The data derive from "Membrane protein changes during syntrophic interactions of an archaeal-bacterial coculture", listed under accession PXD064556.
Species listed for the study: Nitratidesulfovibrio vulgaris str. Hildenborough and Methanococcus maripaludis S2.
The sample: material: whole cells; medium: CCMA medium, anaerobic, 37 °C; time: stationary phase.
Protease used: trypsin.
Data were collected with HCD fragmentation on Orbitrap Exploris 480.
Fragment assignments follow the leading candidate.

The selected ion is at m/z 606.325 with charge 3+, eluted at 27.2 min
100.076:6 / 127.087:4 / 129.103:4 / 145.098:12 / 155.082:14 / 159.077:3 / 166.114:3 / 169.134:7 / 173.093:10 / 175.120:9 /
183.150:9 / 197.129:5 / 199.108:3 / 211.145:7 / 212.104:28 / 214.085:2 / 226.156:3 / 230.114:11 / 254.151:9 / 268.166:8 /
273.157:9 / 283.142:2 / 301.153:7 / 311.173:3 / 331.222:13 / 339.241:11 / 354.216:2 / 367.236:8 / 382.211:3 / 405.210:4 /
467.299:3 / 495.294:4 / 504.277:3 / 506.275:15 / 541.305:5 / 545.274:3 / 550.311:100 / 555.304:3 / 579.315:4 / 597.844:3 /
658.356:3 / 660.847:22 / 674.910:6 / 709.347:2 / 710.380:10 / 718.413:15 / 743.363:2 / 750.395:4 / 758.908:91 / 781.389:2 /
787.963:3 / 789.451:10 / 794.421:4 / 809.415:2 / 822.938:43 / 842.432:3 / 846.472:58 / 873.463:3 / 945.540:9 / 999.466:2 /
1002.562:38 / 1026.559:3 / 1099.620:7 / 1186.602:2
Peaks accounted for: 175.120 = y1 +R, 331.222 = y2 +R, 166.114 = y2(2+), 579.315 = y9(2+), 660.847 = y10(2+) +Y, 710.380 = y11(2+) +V, 758.908 = y12(2+) +P, 794.421 = y13(2+) +A, 822.938 = y14(2+) +G, 873.463 = y15(2+) +T, 173.093 = b2 +AT, 230.114 = b3 +G, 301.153 = b4 +A, 743.363 = y5-17, 842.432 = y6-17, 1026.559 = y8-17, 750.395 = y12-17(2+), 155.082 = b2-18, 212.104 = b3-18, 283.142 = b4-18, 145.098 = a2, 273.157 = a4, 159.077 = int. TG, 169.134 = int. PV-28, 197.129 = int. PV, 545.274 = int. PVYNA, 658.356 = int. PVYNAI
What it could be:
1. ATGAPVYNAIVWQDRR: 0.99
Modifications: none; Chemical formula: C81H125N25O23; Protein: Glycerol kinase (glpK, Q726H4); Residues: 91-106; Protein's organism: Nitratidesulfovibrio vulgaris; Measured neutral mass: 1815.953 Da
Probably co-isolated: LPGVGALTVTER (2+), giving 211.145 = b2, 268.166 = b3, 367.236 = b4, 405.210 = y3, 495.294 = b6, 504.277 = y4, 718.413 = y6, 789.451 = y7, 846.472 = y8, 945.540 = y9, 1002.562 = y10, 1099.620 = y11